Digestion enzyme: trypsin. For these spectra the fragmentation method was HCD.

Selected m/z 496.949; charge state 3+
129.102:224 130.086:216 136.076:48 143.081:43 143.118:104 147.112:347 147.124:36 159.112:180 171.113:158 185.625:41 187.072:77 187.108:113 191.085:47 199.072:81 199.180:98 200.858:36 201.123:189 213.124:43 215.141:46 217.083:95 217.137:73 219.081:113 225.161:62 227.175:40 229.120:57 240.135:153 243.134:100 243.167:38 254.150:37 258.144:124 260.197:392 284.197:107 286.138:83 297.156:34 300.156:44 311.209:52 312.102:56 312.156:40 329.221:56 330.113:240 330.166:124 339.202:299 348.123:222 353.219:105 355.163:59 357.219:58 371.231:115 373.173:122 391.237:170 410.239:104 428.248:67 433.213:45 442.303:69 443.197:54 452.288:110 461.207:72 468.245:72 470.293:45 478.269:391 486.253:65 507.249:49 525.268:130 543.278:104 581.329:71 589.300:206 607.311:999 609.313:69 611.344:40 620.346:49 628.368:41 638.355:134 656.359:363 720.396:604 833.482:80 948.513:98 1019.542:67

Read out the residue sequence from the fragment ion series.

Converting the precursor at m/z 496.949 (3+) to neutral mass gives 1487.825 Da.

Stepping through the y ions from the C-terminus, beginning from water plus a proton (19.018):
y1 147.112: +128.094 = K
y2 260.197: +113.085 = L/I
y3 391.237: +131.040 = M
y4 478.269: +87.032 = S
y5 607.311: +129.042 = E
y6 720.396: +113.085 = L/I
y7 833.482: +113.086 = L/I
y8 948.513: +115.031 = D
y9 1019.542: +71.029 = A
Whole peptide (MH+) minus the last y ion: 469.29 = an unresolved gap

We read the b series from the N-terminus, starting from a proton (1.007):
b2 171.113: +170.106 = perhaps A + V, or G + L/I (order unknown)
b3 284.197: +113.084 = L/I
b4 371.231: +87.034 = S
b5 470.293: +99.062 = V
b(n) 656.359: +186.066 = perhaps W, or A + D, or E + G (order unknown)

These singly charged ions give only part of the sequence: (170.106 Da)LSVADLLESMLK. Each L may be isoleucine.

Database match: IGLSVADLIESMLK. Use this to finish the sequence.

170.106 = IG (calculated 170.106)
Peptide mass: 1487.827 Da (calculated).

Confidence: near certain, 99%
Fragment assignments:
607.31,y5
720.40,y6
260.20,y2
478.27,y4
656.36,b7
147.11,y1
330.11,internal-ESM-H2O
129.10,y1-H2O
348.12,internal-ESM
130.09,y1-NH3
589.30,y5-H2O
201.12,internal-LS
159.11,internal-SV-CO
391.24,y3
171.11,b2
240.14,internal-GLS-H2O
638.36,b7-H2O
330.17,internal-IES
258.14,internal-GLS
373.17,internal-SVAD
371.23,b4
187.11,internal-SV
219.08,internal-SM
452.29,b5-H2O
284.20,b3
353.22,b4-H2O
143.12,a2
243.13,internal-IE
199.18,internal-LI-CO
948.51,y8
217.08,internal-ES
286.14,internal-VAD
199.07,internal-ES-H2O
833.48,y7
187.07,internal-AD
461.21,internal-IESM
442.30,a5
1019.54,y9
229.12,internal-DL
191.09,internal-SM-CO
215.14,internal-IE-CO
470.29,b5
300.16,internal-ADL
628.37,a7
312.16,internal-IES-H2O
227.18,internal-LI
243.17,y2-NH3